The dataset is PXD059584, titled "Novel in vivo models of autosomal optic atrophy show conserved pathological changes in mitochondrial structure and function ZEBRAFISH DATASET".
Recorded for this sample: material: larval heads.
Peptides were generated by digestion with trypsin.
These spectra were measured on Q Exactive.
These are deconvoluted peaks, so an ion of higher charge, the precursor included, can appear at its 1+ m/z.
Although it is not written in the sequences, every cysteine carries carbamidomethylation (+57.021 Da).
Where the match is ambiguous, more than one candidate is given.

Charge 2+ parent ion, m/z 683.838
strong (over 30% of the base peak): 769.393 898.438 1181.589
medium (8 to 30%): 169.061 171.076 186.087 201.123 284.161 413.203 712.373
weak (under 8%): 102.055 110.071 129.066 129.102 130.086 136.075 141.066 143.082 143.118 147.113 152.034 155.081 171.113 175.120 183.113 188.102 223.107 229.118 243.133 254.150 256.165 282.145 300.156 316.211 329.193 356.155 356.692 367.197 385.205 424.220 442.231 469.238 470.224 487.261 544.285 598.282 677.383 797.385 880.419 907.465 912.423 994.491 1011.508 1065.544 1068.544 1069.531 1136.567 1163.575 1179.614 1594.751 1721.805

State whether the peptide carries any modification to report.
Yes (oxidation on P3).

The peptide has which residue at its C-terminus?
It is arginine (R).

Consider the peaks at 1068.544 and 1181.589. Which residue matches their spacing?
The spacing of 113.045 matches proline (P) with oxidation, whose residue mass is 113.048.

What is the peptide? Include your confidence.
GQP[+15.9949]GIEGPAGSAGPR
Estimated confidence: very likely, 90%

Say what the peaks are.
102.055 [Imm-E], 129.066 [int. AG], 143.082 [int. P[+15.9949]G-CO], 143.118 [int. GI-CO], 155.081 [int. GP], 169.061 [b(2)-NH3], 171.076 [int. P[+15.9949]G], 171.113 [int. GI], 175.120 [y(1)], 186.087 [b(2)], 243.133 [int. IE], 282.145 [int. GIE-H2O], 284.161 [int. P[+15.9949]GI], 300.156 [int. GIE], 329.193 [y(3)], 356.155 [b(4)], 356.692 [y(8)^2+], 385.205 [y(9)^2+], 413.203 [int. P[+15.9949]GIE], 469.238 [b(5)], 470.224 [int. P[+15.9949]GIEG], 487.261 [y(5)], 544.285 [y(6)], 598.282 [b(6)], 712.373 [y(8)], 769.393 [y(9)], 880.419 [b(10)], 898.438 [y(10)], 994.491 [y(11)-NH3], 1011.508 [y(11)], 1068.544 [y(12)], 1163.575 [y(13)-H2O], 1181.589 [y(13)]

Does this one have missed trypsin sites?
No missed cleavages.